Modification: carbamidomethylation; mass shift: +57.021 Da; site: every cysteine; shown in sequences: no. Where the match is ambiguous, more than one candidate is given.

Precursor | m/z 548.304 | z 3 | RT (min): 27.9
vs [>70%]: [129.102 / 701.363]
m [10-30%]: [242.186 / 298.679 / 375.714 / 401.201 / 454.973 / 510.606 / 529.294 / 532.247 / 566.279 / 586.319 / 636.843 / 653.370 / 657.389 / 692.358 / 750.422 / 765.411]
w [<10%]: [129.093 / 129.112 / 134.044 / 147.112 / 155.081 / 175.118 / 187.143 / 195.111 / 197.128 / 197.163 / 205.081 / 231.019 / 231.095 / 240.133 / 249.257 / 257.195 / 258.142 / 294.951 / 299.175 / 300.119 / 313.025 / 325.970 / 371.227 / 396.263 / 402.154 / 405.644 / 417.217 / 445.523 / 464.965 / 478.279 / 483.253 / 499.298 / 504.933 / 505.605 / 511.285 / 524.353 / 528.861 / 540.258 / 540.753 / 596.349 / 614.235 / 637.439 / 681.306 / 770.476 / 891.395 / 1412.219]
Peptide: LKETSENALKKPVAD, probability 99%
Modified residues: none | Calculated monoisotopic mass: 1641.8938 Da | Matched intensity: 42% | Source protein: Heat shock 70 kDa protein 4L (HSPA4L, O95757) | Residues: 125-139 | Organism: Homo sapiens
Annotation: 134.044 y1, 205.081 y2, 242.186 b2, 371.227 b3, 396.263 KPVA internal, 401.201 y4, 478.279 y9^2+, 510.606 y14^3+, 511.285 y5-H2O, 529.294 y5, 586.319 y11^2+, 636.843 y12^2+, 657.389 y6, 692.358 y13-H2O^2+, 701.363 y13^2+, 765.411 y14^2+, 770.476 y7

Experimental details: The sample is from Homo sapiens. Fragmentation technique: HCD.